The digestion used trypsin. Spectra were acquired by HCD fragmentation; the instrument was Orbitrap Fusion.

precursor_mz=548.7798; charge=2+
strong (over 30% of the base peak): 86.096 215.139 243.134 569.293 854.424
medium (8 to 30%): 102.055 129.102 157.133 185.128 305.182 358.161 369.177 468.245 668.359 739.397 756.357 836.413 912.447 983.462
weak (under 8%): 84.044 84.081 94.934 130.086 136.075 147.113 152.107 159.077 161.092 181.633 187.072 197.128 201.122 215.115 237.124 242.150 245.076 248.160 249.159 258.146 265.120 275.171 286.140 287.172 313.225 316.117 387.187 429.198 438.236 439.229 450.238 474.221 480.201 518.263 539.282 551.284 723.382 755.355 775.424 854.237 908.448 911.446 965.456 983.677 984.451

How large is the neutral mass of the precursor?
The neutral mass is 1095.545 Da, from (m/z − 1.00728) × 2.

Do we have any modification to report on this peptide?
None.

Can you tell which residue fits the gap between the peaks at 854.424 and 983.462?
A difference of 129.038 is observed; it matches glutamate (E), residue mass 129.043.

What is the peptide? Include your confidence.
LEDAVTYGTK
Probability: 0.99

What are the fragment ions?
{"147.113": "y1+", "248.160": "y2+", "305.182": "y3+", "468.245": "y4+", "569.293": "y5+", "668.359": "y6+", "739.397": "y7+", "854.424": "y8+", "983.462": "y9+", "243.134": "b2+", "358.161": "b3+", "429.198": "b4+", "129.102": "y1-H2O+", "130.086": "y1-NH3+", "287.172": "y3-H2O+", "450.238": "y4-H2O+", "551.284": "y5-H2O+", "836.413": "y8-H2O+", "965.456": "y9-H2O+", "215.139": "a2+", "159.077": "int. GT", "187.072": "int. DA", "201.122": "int. VT", "237.124": "int. TY-CO", "245.076": "int. ED", "265.120": "int. TY", "286.140": "int. DAV", "387.187": "int. DAVT", "84.044": "imm(E-H2O)", "84.081": "imm(K-NH3)", "86.096": "imm(L/I)", "102.055": "imm(E)", "136.075": "imm(Y)"}